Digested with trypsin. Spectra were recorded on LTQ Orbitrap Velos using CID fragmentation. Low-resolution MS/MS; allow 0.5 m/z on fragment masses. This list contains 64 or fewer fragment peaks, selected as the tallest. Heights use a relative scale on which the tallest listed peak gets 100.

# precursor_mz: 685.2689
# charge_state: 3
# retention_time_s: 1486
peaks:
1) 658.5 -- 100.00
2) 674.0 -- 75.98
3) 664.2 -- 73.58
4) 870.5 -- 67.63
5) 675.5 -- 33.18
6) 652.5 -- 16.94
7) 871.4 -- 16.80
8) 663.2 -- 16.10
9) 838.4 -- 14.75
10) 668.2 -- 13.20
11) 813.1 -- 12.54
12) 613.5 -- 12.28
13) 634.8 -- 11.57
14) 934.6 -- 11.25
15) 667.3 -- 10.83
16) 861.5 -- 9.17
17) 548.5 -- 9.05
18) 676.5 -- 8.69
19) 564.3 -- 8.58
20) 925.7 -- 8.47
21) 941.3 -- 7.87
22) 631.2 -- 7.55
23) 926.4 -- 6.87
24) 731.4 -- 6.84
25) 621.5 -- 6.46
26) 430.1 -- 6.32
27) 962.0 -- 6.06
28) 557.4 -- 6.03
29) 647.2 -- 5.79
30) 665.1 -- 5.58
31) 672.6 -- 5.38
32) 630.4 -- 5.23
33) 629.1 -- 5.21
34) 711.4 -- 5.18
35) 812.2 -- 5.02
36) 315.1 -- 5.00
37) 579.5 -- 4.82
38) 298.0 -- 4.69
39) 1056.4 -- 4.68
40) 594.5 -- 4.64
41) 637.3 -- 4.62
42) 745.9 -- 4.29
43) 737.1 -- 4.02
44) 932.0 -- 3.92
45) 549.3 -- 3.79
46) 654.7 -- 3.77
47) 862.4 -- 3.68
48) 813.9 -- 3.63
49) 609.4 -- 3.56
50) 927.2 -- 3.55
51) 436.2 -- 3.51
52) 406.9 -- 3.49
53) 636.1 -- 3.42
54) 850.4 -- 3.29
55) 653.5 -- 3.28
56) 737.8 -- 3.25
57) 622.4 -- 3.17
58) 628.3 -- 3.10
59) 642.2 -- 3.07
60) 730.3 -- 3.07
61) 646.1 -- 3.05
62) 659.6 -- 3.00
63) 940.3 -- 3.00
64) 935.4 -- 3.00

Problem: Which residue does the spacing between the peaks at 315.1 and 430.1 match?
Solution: Spacing 115.0 -> aspartate (D), residue mass 115.0.

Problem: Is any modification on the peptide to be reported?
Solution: Yep: oxidation on M11 and oxidation on M13.

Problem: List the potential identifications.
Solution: WQDYHHMDETM(ox)QM(ox)NR
Confidence in the match: 0.99

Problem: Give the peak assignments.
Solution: 436.2 [y3]; 564.3 [y4]; 711.4 [y5]; 941.3 [y7]; 1056.4 [y8]; 731.4 [y11^2+]; 813.1 [y12^2+]; 870.5 [y13^2+]; 934.6 [y14^2+]; 315.1 [b2]; 430.1 [b3]; 730.3 [b5]; 557.4 [b8^2+]; 745.9 [b11^2+]; 940.3 [b14^2+]; 861.5 [y13-H2O^2+]; 663.2 [y10^2+ or b10-H2O^2+]; 925.7 [y14-H2O^2+ or y14-NH3^2+]